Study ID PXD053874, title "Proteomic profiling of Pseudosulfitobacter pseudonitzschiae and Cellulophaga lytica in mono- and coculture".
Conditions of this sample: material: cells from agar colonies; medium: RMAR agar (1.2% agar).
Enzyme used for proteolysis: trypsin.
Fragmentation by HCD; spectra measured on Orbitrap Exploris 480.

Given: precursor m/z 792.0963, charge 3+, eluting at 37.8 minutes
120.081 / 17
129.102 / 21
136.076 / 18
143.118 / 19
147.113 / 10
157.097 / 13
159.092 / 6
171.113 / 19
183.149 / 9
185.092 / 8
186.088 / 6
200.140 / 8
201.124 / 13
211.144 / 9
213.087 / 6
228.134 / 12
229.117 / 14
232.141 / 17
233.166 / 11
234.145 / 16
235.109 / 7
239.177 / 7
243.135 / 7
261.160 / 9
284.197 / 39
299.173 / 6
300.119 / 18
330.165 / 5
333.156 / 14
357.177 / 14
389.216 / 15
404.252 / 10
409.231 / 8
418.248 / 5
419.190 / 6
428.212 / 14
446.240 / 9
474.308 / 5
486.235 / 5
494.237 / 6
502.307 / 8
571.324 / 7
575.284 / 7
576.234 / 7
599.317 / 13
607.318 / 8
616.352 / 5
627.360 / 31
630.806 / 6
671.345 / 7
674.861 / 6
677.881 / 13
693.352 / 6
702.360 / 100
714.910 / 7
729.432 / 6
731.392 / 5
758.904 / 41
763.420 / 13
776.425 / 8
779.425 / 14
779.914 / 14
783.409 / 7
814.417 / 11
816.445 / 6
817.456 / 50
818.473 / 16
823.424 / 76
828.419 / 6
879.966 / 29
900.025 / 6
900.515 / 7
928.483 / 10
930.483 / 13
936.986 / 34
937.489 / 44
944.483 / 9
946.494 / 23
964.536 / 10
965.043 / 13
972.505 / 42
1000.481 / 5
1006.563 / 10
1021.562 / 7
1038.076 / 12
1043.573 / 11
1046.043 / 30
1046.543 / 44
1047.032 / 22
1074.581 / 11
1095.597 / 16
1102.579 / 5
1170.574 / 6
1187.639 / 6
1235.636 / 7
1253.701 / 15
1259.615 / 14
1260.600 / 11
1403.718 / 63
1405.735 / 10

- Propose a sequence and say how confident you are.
  SPDFEELKLQLKEPIIFDGR (prob. 99%)

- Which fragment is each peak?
  * 232.14 = y2
* 494.24 = y4
* 607.32 = y5
* 817.46 = y7
* 409.23 = y7²⁺
* 946.49 = y8
* 1074.58 = y9
* 714.91 = y12²⁺
* 900.03 = y15²⁺
* 964.54 = y16²⁺
* 1038.08 = y17²⁺
* 1095.60 = y18²⁺
* 185.09 = b2
* 300.12 = b3
* 576.23 = b5
* 779.43 = b13²⁺
* 928.48 = y8-H2O
* 1170.57 = b10-NH3
* 157.10 = a2
* 1187.64 = p²⁺
* 120.08 = imm F
* 965.04 = y16²⁺ M+1